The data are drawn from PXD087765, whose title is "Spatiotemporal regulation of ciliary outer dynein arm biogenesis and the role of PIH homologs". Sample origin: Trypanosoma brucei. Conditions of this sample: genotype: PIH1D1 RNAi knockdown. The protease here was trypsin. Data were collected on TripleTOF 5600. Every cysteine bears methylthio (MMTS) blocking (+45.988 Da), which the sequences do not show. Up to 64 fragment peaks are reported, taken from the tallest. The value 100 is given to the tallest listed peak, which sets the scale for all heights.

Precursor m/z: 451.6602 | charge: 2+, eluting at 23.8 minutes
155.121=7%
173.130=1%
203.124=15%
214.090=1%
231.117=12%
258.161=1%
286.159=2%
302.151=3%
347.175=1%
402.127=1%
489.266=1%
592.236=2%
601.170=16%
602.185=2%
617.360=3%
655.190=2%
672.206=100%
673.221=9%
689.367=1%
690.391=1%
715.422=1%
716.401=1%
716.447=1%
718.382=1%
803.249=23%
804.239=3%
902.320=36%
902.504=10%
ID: VMACCQR
Match probability: 0.95
PTMs: only the fixed ones
Precursor mass error: -4.7 ppm
Explained intensity: 79%
Bonds covered: 3 of 6
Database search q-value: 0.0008
Measured neutral mass: 901.306 Da
Order not fixed by the main ion series: C4-R7
Fragment matches:
- y5, 672.206
- precursor, 902.320
- y6, 803.249
- y4, 601.170
- b2, 231.117
- y5 isotope, 673.221
- y6 isotope, 804.239
- b3, 302.151
- y6++, 402.127